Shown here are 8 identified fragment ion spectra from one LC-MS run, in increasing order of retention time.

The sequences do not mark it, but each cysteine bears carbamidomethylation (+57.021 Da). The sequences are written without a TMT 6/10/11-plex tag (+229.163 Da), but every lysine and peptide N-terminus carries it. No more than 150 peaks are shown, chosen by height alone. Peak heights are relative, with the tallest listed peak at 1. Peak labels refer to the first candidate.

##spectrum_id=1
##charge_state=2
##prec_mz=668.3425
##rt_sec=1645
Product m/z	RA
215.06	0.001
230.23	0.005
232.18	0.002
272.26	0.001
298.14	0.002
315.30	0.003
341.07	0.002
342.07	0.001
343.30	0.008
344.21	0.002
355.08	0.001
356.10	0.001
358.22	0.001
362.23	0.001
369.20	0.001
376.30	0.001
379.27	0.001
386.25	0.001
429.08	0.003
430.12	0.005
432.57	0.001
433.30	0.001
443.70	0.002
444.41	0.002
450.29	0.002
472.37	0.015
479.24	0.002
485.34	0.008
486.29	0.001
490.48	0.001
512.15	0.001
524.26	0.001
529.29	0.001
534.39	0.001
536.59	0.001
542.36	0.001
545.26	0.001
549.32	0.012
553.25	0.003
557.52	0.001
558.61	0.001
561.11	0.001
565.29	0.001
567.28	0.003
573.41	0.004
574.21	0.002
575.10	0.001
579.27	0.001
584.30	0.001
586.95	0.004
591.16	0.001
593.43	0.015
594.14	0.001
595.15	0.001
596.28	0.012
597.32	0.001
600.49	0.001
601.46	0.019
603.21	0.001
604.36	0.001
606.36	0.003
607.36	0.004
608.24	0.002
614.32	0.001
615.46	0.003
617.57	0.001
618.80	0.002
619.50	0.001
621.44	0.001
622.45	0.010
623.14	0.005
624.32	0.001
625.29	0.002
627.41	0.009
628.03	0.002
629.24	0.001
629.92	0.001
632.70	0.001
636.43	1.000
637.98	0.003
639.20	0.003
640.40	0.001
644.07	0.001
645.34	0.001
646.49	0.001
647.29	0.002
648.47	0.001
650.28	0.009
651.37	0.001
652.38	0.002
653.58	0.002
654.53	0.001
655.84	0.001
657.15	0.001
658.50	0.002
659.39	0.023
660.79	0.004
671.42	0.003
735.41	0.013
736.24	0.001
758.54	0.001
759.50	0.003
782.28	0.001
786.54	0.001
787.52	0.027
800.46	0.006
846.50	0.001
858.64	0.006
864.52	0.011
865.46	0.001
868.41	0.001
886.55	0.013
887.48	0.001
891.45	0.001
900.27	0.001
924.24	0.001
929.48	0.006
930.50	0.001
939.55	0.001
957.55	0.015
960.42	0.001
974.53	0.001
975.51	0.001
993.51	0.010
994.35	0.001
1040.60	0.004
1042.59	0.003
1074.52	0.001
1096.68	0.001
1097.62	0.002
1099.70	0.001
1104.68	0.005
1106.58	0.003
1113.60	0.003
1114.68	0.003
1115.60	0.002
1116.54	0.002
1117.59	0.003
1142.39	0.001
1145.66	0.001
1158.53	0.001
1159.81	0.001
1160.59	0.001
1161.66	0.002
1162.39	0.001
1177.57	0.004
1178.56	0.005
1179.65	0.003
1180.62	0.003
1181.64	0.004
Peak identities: 787.52 = b5 | 659.39 = prec-18^2+
Proposed peptide: LEEGEVAM[Oxidation]GR (0.90)
Error: +0.1 ppm
Intensity explained: 3%

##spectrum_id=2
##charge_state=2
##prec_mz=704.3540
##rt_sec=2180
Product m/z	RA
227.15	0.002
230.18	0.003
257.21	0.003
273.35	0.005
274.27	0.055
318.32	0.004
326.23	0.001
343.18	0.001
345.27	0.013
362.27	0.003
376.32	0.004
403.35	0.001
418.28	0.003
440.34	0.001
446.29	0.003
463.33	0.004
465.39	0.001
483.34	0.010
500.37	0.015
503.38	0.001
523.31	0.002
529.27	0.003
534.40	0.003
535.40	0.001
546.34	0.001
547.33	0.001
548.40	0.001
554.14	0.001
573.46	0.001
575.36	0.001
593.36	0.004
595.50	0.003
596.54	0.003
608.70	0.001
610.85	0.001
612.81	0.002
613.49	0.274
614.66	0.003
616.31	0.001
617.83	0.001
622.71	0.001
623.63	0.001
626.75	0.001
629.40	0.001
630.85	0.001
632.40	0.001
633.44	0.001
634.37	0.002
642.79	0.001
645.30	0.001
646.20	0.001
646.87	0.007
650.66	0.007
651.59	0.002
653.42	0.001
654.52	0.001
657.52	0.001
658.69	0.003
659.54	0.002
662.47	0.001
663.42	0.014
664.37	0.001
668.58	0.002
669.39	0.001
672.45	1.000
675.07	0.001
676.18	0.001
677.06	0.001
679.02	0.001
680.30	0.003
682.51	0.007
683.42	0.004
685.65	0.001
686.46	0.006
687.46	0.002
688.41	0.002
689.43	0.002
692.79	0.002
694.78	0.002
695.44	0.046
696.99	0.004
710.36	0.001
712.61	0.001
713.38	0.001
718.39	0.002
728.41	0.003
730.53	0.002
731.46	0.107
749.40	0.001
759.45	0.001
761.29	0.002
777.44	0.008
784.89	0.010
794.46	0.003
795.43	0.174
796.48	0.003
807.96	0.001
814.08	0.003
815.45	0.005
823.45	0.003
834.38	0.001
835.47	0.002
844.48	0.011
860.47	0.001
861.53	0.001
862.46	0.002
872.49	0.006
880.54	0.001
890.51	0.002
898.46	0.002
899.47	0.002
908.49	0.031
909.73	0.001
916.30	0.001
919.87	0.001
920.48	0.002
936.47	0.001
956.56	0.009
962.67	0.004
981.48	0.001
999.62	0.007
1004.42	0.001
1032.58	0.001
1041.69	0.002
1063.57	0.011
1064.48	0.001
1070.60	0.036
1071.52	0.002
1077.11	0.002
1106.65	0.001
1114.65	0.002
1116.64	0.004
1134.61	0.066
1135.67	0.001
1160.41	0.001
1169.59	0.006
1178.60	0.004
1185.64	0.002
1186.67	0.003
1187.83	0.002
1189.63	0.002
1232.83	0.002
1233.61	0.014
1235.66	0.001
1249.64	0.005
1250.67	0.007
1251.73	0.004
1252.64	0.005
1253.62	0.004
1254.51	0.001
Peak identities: 274.27 = y2 +VR | 613.49 = y5 +LPE | 795.43 = b5 | 908.49 = b6 +L | 1134.61 = b8 +PE | 695.44 = prec-18^2+ | 614.66 = y5 isotope | 796.48 = b5 isotope | 1135.67 = b8 isotope
Proposed peptide: DTM[Oxidation]SDLPEVR (0.99)
Error: +1.4 ppm
Intensity explained: 30%

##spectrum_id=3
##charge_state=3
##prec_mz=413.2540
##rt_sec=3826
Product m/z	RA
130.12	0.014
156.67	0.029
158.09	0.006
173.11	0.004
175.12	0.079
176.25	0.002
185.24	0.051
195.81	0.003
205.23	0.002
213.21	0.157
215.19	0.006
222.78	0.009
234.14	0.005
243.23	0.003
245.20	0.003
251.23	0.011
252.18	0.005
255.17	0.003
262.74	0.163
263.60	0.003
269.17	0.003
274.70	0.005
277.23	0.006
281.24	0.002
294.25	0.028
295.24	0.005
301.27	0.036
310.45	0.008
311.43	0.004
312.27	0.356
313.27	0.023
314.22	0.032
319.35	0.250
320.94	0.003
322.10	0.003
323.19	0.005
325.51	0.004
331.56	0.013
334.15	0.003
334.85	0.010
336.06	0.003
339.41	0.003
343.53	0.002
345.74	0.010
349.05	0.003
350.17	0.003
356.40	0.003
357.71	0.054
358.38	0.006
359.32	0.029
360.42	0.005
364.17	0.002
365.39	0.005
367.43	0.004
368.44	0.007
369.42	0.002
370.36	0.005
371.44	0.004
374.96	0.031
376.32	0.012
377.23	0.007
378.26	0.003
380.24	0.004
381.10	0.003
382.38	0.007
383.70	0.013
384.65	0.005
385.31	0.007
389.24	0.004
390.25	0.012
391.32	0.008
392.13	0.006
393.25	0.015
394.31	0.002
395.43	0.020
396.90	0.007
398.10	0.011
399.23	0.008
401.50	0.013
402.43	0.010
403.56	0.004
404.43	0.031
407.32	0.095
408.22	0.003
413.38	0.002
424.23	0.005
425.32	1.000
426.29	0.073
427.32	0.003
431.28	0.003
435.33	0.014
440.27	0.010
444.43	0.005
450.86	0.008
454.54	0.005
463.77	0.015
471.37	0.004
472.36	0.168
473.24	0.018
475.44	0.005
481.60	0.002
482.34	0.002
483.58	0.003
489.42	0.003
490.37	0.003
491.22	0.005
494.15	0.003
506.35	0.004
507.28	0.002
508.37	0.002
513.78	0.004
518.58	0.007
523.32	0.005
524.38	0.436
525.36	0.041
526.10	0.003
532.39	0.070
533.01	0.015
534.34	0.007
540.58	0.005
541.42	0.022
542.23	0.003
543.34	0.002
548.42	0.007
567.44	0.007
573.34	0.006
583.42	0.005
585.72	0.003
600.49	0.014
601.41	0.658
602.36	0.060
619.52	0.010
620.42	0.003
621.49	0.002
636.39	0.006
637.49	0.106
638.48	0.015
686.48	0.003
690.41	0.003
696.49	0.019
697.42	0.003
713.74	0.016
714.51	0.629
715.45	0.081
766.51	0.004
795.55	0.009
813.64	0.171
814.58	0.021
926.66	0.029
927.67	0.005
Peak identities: 175.12 = y1 +R | 312.27 = y2 +H | 156.67 = y2^2+ | 425.32 = y3 +I | 524.38 = y4 +V | 262.74 = y4^2+ | 637.49 = y5 +L | 319.35 = y5^2+ | 359.32 = b1 +E | 472.36 = b2 +I | 601.41 = b3 +E | 301.27 = b3^2+ | 714.51 = b4 +L | 357.71 = b4^2+ | 813.64 = b5 +V | 926.66 = b6 +I | 532.39 = b7^2+ +H | 374.96 = y6-18^2+ | 213.21 = y3^2+ or y5^3+ | 360.42 = b1 isotope | 426.29 = y3 isotope | 473.24 = b2 isotope | 525.36 = y4 isotope | 602.36 = b3 isotope | 638.48 = y5 isotope | 715.45 = b4 isotope | 814.58 = b5 isotope | 927.67 = b6 isotope
Proposed peptide: EIELVIHR (0.99)
Error: +0.7 ppm
Intensity explained: 83%

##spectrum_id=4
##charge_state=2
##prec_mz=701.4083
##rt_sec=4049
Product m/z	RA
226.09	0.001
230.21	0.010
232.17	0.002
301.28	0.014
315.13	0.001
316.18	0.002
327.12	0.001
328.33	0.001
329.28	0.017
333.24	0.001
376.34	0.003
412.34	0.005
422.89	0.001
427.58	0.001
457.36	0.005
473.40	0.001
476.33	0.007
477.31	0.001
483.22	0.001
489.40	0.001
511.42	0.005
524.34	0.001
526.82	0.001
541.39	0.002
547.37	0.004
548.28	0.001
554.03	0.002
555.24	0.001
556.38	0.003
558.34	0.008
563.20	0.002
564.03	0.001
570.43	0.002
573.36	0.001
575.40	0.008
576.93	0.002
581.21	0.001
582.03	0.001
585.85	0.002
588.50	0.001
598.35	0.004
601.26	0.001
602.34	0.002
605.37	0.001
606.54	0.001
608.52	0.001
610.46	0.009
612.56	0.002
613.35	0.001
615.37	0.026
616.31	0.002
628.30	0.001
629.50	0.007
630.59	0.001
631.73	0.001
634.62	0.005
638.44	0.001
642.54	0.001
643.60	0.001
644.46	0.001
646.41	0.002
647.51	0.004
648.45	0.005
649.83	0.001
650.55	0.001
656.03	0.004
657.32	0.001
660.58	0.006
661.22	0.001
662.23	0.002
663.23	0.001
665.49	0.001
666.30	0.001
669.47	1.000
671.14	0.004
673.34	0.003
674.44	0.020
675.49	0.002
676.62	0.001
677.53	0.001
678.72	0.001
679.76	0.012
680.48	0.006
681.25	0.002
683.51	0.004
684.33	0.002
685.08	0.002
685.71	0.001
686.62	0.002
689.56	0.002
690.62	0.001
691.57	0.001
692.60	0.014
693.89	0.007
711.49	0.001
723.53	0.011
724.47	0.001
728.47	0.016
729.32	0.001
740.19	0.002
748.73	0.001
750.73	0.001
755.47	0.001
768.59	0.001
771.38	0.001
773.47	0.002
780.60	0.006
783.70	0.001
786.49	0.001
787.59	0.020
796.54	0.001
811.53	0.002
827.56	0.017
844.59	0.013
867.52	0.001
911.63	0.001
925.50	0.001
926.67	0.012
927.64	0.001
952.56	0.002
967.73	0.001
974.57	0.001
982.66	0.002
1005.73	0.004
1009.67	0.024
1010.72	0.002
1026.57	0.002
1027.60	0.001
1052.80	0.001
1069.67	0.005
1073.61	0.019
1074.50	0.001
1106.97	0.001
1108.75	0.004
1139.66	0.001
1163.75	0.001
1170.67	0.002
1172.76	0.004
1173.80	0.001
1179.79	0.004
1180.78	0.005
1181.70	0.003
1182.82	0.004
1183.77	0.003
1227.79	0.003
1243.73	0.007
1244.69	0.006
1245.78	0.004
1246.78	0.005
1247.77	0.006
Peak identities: 615.37 = y6 | 787.59 = b5 | 616.31 = y6 isotope
Proposed peptide: VM[Oxidation]VVLGPQTGR (0.90)
Error: +0.6 ppm
Intensity explained: 3%

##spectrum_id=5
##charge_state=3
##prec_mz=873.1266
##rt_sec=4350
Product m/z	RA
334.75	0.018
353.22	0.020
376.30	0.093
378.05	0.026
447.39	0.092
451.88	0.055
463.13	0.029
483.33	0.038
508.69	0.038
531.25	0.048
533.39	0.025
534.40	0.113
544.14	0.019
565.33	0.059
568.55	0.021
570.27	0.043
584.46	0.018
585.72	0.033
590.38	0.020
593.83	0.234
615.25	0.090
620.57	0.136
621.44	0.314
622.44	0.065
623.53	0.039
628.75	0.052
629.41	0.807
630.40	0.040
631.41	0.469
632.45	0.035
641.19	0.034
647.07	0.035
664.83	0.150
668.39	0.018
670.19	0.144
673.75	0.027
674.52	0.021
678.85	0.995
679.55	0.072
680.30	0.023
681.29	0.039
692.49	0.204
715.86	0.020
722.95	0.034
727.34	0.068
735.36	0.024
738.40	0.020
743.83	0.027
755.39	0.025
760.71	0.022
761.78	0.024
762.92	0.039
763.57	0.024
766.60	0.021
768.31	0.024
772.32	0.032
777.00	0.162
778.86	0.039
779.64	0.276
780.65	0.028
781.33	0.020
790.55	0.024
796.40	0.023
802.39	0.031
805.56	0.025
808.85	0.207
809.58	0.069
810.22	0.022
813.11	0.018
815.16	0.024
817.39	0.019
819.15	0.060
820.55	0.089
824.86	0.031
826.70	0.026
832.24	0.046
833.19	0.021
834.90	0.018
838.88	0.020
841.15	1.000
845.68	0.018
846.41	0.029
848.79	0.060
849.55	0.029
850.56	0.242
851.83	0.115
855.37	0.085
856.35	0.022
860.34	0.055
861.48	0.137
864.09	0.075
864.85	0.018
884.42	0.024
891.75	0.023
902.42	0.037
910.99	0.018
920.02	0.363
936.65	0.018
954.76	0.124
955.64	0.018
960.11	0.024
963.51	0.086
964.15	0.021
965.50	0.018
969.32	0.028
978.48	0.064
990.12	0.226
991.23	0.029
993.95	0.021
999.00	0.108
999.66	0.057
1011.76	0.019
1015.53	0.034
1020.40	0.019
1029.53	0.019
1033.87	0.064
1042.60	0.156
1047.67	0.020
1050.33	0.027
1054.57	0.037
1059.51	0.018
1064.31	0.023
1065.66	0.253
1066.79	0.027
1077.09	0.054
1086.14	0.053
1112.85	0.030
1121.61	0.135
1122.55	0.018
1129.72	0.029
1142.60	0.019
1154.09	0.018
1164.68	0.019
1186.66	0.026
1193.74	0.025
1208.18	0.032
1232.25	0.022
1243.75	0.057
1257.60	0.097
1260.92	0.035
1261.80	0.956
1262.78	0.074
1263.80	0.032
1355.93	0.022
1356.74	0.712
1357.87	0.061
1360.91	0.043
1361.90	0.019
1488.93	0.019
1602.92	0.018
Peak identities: 376.30 = y1 +K | 447.39 = y2 +A | 534.40 = y3 +S | 621.44 = y4 +S | 692.49 = y5 +A | 779.64 = y6 +S | 850.56 = y7 +A | 1065.66 = y9 +SQ | 1261.80 = y11 +PV | 631.41 = y11^2+ | 1360.91 = y12 +V | 1488.93 = y14 +GA | 1602.92 = y15 +N | 531.25 = b3 +EGD | 668.39 = b4 +H | 755.39 = b5 +S | 902.42 = b6 +F | 1015.53 = b7 +I | 1186.66 = b9 +NG | 593.83 = b9^2+ | 1257.60 = b10 +A | 629.41 = b10^2+ | 1356.74 = b11 +V | 678.85 = b11^2+ | 777.00 = b13^2+ +PV | 820.55 = b14^2+ +S | 920.02 = b16^2+ +QA | 963.51 = b17^2+ +S | 999.00 = b18^2+ +A | 1042.60 = b19^2+ +S | 1086.14 = b20^2+ +S | 670.19 = b11-18^2+ | 954.76 = b17-18^2+ | 990.12 = b18-18^2+ | 780.65 = y6 isotope | 1066.79 = y9 isotope | 1262.78 = y11 isotope | 1357.87 = b11 isotope | 1361.90 = y12 isotope
Proposed peptide: EGDHSFINGAVPVSQASASSAK (0.99)
Error: +1.2 ppm
Intensity explained: 60%

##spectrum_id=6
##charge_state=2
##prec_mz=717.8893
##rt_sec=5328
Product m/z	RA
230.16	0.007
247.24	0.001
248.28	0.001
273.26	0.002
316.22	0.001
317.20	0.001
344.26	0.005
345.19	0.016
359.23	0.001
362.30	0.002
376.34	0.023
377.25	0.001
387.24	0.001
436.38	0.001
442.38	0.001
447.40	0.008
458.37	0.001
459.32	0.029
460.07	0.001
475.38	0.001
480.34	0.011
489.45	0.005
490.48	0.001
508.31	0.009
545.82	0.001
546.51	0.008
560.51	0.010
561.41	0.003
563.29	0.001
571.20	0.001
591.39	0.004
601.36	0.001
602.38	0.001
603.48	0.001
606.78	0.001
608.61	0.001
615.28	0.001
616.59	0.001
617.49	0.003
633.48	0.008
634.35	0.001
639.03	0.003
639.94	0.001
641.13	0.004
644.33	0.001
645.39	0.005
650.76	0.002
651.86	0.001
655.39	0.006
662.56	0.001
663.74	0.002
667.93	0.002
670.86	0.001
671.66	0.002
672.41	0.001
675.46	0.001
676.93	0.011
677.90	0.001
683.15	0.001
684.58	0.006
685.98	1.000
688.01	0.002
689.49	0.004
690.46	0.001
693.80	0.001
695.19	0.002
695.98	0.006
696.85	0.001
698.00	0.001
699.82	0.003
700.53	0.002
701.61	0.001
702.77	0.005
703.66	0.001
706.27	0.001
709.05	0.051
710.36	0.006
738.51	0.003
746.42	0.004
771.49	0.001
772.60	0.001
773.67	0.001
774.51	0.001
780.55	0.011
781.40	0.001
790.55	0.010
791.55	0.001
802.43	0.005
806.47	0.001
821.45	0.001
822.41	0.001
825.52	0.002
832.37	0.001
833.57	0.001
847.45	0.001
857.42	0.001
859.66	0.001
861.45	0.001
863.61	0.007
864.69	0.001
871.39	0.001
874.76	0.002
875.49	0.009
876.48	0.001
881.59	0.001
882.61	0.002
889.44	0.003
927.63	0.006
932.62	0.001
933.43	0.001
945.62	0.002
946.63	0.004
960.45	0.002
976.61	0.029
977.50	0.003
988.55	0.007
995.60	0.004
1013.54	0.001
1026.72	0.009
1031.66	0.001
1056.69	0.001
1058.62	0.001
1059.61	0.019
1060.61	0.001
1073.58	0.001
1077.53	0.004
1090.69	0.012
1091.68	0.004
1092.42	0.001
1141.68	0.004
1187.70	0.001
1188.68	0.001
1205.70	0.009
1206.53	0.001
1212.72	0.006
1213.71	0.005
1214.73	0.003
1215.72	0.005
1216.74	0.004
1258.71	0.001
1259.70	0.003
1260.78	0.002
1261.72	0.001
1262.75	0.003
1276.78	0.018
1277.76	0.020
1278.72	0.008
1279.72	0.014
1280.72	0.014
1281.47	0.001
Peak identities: 376.34 = y1 +K | 709.05 = prec-18^2+ | 377.25 = y1 isotope
Proposed peptide: DYM[Oxidation]FSGLK (0.90)
Error: +0.7 ppm
Intensity explained: 5%

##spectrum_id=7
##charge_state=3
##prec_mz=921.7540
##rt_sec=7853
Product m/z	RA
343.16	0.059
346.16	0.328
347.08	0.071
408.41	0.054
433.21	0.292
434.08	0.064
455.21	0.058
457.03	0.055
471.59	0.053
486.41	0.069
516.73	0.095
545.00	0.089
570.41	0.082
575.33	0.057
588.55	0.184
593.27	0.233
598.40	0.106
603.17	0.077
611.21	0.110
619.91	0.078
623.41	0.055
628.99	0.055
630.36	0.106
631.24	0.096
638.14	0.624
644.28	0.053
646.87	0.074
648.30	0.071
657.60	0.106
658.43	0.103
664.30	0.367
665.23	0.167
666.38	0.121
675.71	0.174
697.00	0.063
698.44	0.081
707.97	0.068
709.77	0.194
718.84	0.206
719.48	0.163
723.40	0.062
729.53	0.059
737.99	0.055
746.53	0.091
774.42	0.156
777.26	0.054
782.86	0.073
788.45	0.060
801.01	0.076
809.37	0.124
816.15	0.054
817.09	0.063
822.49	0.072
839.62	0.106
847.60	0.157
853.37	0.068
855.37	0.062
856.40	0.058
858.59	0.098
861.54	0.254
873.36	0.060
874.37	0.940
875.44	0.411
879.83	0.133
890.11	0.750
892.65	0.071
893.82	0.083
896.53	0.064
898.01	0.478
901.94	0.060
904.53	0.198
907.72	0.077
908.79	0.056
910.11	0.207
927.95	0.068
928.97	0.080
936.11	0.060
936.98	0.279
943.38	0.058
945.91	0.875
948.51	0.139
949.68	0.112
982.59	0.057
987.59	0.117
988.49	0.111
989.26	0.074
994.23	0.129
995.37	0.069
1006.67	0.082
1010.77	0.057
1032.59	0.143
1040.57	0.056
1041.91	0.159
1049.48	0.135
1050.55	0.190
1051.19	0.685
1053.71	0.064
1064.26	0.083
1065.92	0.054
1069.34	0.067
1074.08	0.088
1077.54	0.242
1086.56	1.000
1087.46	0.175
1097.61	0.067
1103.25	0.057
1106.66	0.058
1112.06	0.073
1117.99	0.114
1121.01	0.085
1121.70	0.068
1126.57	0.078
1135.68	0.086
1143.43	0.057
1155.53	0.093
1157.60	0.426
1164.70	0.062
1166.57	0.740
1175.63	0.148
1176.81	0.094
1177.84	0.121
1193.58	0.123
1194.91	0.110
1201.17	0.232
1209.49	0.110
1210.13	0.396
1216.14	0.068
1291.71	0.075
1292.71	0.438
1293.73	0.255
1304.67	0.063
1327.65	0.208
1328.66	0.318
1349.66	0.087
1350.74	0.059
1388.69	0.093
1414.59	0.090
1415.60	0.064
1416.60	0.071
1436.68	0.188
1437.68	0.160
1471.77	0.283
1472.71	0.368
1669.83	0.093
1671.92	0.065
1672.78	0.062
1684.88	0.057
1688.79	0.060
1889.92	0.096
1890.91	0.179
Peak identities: 346.16 = y3 +PDD | 433.21 = y4 +S | 593.27 = y5 +C | 664.30 = y6 +A | 874.37 = y8 +PL | 987.59 = y9 +L | 1327.65 = y12 +PDQ | 1414.59 = y13 +S | 1471.77 = y14 +G | 630.36 = b4 | 774.42 = b6 +GS | 861.54 = b7 +S | 948.51 = b8 +S | 1049.48 = b9 +T | 1106.66 = b10 +G | 1193.58 = b11 +S | 1292.71 = b12 +V | 1349.66 = b13 +G | 675.71 = b13^2+ | 1436.68 = b14 +S | 718.84 = b14^2+ | 1889.92 = b18 | 945.91 = b18^2+ | 994.23 = b19^2+ +P | 1050.55 = b20^2+ +L | 575.33 = y5-18 | 1097.61 = y10-18 | 1175.63 = b11-18 | 434.08 = y4 isotope | 665.23 = y6 isotope | 875.44 = y8 isotope | 1176.81 = b11-18 isotope | 1293.73 = b12 isotope | 1350.74 = b13 isotope | 1415.60 = y13 isotope | 1437.68 = b14 isotope
Proposed peptide: DLGDGSSSTGSVGSPDQLPLACSPDD (0.99)
Error: +0.4 ppm
Intensity explained: 34%

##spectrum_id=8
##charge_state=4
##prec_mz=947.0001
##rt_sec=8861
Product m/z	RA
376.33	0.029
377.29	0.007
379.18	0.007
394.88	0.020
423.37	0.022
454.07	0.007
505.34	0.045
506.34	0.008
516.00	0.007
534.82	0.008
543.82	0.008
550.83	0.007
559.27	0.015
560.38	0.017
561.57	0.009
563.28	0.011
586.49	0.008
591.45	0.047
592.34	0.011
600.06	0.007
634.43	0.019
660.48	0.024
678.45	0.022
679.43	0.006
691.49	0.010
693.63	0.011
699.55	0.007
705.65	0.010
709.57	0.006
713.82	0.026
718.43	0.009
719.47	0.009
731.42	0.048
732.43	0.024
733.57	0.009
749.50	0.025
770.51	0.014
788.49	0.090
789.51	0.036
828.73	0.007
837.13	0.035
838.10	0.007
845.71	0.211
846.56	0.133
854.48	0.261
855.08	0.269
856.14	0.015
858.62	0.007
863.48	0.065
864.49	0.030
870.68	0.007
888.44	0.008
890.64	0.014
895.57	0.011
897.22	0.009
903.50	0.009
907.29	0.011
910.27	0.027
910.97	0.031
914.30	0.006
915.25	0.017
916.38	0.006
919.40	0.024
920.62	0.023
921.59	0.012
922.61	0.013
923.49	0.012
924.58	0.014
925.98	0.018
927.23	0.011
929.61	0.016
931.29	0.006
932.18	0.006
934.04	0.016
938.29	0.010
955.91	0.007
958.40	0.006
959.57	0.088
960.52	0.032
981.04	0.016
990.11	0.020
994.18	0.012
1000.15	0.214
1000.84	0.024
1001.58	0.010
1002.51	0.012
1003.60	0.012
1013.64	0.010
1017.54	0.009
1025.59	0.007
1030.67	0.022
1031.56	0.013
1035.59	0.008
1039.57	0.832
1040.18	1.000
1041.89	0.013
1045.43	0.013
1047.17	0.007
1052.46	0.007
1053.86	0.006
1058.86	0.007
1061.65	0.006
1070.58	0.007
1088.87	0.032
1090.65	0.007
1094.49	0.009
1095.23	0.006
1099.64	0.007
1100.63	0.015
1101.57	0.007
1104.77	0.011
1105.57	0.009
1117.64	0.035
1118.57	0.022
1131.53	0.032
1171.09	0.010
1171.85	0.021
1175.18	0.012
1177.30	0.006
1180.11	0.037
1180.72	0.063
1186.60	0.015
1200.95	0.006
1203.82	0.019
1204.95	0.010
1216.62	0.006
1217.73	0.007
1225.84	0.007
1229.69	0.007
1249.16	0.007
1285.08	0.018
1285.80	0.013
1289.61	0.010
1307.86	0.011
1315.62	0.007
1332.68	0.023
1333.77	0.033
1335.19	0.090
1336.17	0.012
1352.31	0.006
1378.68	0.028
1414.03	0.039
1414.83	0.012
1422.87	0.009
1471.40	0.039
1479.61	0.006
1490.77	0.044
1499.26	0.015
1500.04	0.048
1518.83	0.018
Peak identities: 376.33 = y1 +K | 505.34 = y2 +E | 788.49 = y5 +PGE | 394.88 = y5^2+ | 423.37 = y6^2+ +G | 959.57 = y7 +N | 1117.64 = y9 +SA | 854.48 = y15^2+ | 1039.57 = b19^2+ | 1180.11 = b22^2+ +PPS | 1335.19 = b25^2+ +PLV | 1414.03 = b27^2+ +SA | 845.71 = y6 or y15-18^2+ | 377.29 = y1 isotope | 506.34 = y2 isotope | 789.51 = y5 isotope | 960.52 = y7 isotope | 1118.57 = y9 isotope
Proposed peptide: SQDGGELTSPALGLASHQVPPSPLVSANGPGEEK (0.99)
Error: +0.7 ppm
Intensity explained: 35%

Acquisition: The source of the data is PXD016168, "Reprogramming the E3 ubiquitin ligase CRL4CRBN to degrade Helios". Organism(s): Homo sapiens. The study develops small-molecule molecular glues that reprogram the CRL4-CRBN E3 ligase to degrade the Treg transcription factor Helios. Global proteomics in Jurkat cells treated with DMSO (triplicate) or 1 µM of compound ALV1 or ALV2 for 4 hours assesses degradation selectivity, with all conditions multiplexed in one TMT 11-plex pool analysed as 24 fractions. Experimental condition: run type: fraction series; strain: Jurkat; material: cells; health: T-cell acute lymphoblastic leukemia cell line; time: 4 hours; tmt channels: vehicle (DMSO) x3, ALV1 1 µM, ALV2 1 µM; fraction: 16. Protein cleavage by trypsin. Instrument: Orbitrap Fusion Lumos; fragmentation: CID. Fragment masses are of low resolution, good to about 0.5 m/z.